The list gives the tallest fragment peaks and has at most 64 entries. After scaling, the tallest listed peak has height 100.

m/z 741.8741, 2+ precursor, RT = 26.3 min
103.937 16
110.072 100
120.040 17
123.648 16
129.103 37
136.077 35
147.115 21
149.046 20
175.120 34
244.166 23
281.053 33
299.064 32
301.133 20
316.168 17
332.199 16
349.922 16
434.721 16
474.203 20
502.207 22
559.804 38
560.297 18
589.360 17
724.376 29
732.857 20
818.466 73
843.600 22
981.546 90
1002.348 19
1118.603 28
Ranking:
1. SGGYHYTQSTLLR, 90%
PTMs: none; Theoretical neutral mass: 1481.7263 Da; Mass error: +5.0 ppm; Explained intensity: 42%; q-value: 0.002
Ions assigned: y1 (175.120) | y8 (981.546) | y9 (1118.603) | y9^2 (559.804) | b5 (502.207) | internal YH (301.133) | imm H (110.072) | imm Y (136.077)

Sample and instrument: The sample derives from Saccharomyces cerevisiae. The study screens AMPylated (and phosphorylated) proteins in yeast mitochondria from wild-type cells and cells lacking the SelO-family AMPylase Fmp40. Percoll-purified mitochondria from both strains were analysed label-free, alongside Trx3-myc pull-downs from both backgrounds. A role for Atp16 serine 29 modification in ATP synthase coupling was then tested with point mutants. Conditions of this sample: material: mitochondria; genotype: fmp40 deletion; method: Orbitrap Exploris 480, DDA positive mode. The proteins were cleaved with trypsin. Peptides were fragmented with HCD.